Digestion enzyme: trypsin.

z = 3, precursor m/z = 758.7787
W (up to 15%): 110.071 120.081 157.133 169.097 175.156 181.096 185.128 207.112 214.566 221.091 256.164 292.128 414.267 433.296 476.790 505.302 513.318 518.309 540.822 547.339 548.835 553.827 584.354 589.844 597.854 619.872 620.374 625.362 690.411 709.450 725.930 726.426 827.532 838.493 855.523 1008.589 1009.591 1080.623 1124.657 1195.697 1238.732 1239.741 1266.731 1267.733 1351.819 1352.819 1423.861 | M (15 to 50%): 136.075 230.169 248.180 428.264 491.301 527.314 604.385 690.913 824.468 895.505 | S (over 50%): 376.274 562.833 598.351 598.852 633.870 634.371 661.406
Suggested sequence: (tmt)-RIINEPTAAALAYGLDK(tmt) [low, 50%] or (tmt)-RIINEPTAAAIAYGLDK(tmt) [low, 50%]
The sequence fits with Ile and with Leu.
Ion assignments for the leading candidate: {"376.274": "y1 +K(tmt)", "491.301": "y2 +D", "604.385": "y3 +L", "661.406": "y4 +G", "824.468": "y5 +Y", "895.505": "y6 +A", "1008.589": "y7 +L", "855.523": "b5", "428.264": "b5++", "476.790": "b6++ +P", "527.314": "b7++ +T", "1124.657": "b8 +A", "562.833": "b8++", "1195.697": "b9 +A", "598.351": "b9++", "1266.731": "b10 +A", "633.870": "b10++", "690.411": "b11++ +L", "725.930": "b12++ +A", "709.450": "b4-NH3", "838.493": "b5-NH3", "518.309": "b7-H2O++", "553.827": "b8-H2O++", "589.844": "b9-NH3++", "625.362": "b10-NH3++", "827.532": "a5", "1238.732": "a10", "157.133": "internal AL-CO", "185.128": "internal AL", "221.091": "internal YG", "256.164": "internal AAL", "292.128": "internal AYG", "136.075": "immonium Y", "230.169": "cleaved tag", "598.852": "b9++ iso1", "634.371": "b10++ iso1", "690.913": "b11++ iso1", "726.426": "b12++ iso1", "1009.591": "y7 iso1", "1239.741": "a10 iso1", "1267.733": "b10 iso1"}